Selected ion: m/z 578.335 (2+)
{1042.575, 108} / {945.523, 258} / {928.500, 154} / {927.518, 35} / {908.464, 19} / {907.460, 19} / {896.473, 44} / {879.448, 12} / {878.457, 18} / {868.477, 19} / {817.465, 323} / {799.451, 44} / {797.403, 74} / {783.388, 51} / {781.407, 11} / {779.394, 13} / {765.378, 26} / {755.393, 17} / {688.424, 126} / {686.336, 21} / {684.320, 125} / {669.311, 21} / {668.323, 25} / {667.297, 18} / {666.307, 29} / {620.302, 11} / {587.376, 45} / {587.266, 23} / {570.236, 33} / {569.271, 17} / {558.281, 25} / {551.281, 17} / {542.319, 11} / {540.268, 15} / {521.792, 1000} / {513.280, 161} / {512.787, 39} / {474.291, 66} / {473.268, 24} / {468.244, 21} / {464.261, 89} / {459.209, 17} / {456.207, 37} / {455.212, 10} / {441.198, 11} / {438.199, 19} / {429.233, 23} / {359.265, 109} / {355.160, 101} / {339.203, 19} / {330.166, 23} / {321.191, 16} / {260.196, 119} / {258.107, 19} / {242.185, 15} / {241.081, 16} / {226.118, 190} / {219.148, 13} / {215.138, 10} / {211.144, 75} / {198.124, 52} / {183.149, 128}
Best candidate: LPQETLDVLK
Probability: 99%
Formula: C52H90N12O17
Bond coverage: 8 of 9
Protein's organism: Aquifex aeolicus
Neutral mass: 1154.655 Da
Residues the ladder does not order: L9-K10
Matched peaks: a2 = 183.149, int(PQ-CO) = 198.124, b2 = 211.144, int(TL) = 215.138, int(PQ) = 226.118, y2-H2O = 242.185, int(QE) = 258.107, y2 = 260.196, b3-H2O = 321.191, int(TLD) = 330.166, b3 = 339.203, int(PQE) = 355.160, y3 = 359.265, int(TLDV) = 429.233, int(PQET) = 456.207, int(ETLD) = 459.209, y8-H2O²⁺ = 464.261, b4 = 468.244, y8²⁺ = 473.268, y4 = 474.291, y9-H2O²⁺ = 512.787, y9-NH3²⁺ = 513.280, y9²⁺ = 521.792, b5-H2O = 551.281, y5 = 587.376, int(PQETLD) = 684.320, y6 = 688.424, b7-H2O = 779.394, b7 = 797.403, y7-H2O = 799.451, y7 = 817.465, a8 = 868.477, b8-H2O = 878.457, b8-NH3 = 879.448, b8 = 896.473, y8-H2O = 927.518, y8-NH3 = 928.500, y8 = 945.523, y9 = 1042.575

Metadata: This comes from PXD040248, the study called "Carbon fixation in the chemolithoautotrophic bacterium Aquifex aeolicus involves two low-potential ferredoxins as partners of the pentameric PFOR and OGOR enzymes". The biological source of the sample is Aquifex aeolicus. Conditions of this sample: strain: VF5; material: cells; medium: SME mineral medium with thiosulfate under H2/CO2; time: late exponential phase; extract: total protein extract (5% SDS), S-Trap digestion. Peptides were produced with trypsin as the protease. Acquired on Q Exactive with HCD.